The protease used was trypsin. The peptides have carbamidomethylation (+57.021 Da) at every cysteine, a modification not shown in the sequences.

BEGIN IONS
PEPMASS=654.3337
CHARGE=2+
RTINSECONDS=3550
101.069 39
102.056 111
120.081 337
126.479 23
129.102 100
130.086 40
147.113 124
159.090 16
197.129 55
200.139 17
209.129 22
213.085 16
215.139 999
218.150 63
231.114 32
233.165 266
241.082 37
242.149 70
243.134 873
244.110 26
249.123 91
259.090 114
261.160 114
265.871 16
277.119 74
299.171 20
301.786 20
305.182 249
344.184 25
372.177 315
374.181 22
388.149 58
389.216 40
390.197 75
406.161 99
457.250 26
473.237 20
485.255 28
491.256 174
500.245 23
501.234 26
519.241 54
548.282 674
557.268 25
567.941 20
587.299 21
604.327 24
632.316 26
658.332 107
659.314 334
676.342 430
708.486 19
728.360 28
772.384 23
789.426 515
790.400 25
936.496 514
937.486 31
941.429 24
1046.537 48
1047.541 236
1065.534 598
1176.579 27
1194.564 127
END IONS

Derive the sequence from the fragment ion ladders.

The 2+ precursor ion, m/z 654.3337, has neutral mass 1306.653 Da.

y fragments, read from the C-terminus, starting with one water and one proton (19.018):
y1 147.113: +128.095 = K
y2 218.150: +71.037 = A
y3 305.182: +87.032 = S
y4 491.256: +186.074 = W
y5 548.282: +57.026 = G
y6 676.342: +128.060 = Q
y7 789.426: +113.084 = L/I
y8 936.496: +147.070 = F
y9 1065.534: +129.038 = E
The gap from the last y ion to the whole peptide (MH+) is 242.13, which corresponds to maybe E + L/I, or K + N; order not shown

Beginning at a proton (1.007), read the b ions from the N-terminus:
b2 243.134: +242.127 = maybe E + L/I, or K + N; order not shown
b3 372.177: +129.043 = E
b4 519.241: +147.064 = F

Reading, N- to C-terminus: [242.127]EFLQGWSAK (unresolved stretches are given as masses). L = Leu or Ile.

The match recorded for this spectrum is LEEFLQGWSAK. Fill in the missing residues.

LE weighs 242.127, for the gap of 242.127.
Total: 1306.656 Da calculated, 1306.653 Da from the precursor.

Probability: 99%
Explained peaks:
102.056 immonium E
120.081 immonium F
129.102 y1-H2O
130.086 y1-NH3
147.113 y1
159.090 immonium W
200.139 y2-H2O
215.139 a2
218.150 y2
233.165 int FL-CO
241.082 int EE-H2O
242.149 int LQ
243.134 b2
244.110 int GW
249.123 int EF-CO
259.090 int EE
261.160 int FL
277.119 int EF
299.171 int LQG
305.182 y3
344.184 a3
372.177 b3
388.149 int EEF-H2O
389.216 int FLQ
406.161 int EEF
491.256 y4
501.234 b4-H2O
519.241 b4
548.282 y5
658.332 y6-H2O
659.314 y6-NH3
676.342 y6
789.426 y7
936.496 y8
1065.534 y9